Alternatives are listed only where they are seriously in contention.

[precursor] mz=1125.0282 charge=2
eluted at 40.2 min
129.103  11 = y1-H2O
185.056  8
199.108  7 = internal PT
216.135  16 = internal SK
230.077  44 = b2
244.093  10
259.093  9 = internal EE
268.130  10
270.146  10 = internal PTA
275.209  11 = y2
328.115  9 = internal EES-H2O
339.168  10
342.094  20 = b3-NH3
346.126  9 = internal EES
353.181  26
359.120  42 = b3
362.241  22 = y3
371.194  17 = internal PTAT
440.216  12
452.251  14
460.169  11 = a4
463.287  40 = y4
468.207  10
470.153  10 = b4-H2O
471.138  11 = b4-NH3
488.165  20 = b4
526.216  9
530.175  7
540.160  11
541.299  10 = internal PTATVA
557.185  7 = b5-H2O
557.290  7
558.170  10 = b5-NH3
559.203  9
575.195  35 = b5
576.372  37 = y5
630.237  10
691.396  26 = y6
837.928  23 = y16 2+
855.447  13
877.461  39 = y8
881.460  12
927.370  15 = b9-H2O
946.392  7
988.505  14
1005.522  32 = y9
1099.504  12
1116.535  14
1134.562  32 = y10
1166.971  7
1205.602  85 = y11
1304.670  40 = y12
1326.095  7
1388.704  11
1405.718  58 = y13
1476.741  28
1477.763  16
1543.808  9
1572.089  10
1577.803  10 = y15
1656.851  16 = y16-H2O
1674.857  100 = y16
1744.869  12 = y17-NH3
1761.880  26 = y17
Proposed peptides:
- NN[Deamidated]EESPTATVAEQGEDITSKK 85%
- N[Deamidated]NEESPTATVAEQGEDITSKK 15%
PTMs: deamidation on N2
Molecular formula: C91H149N25O41
Mass error: +3.4 ppm
Explained intensity: 75%
Bond coverage: 16 of 20
Source protein: Peptidyl-prolyl cis-trans isomerase FKBP5 (FKBP5, Q13451)
Residues whose order the peaks leave open: N1-N2, T7-A8, G14-E15

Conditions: The sample was taken from Homo sapiens. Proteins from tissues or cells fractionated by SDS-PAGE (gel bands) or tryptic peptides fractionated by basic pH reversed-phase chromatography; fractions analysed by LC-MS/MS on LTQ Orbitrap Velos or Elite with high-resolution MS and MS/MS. Recorded for this sample: clinical group: histologically normal; time: adult; material: CD4+ T cells; extract: basic reversed-phase peptide fractionation; method: basic reversed-phase fractionation, LTQ Orbitrap Elite; fraction: 05. Protease: trypsin. The fragmentation method was HCD.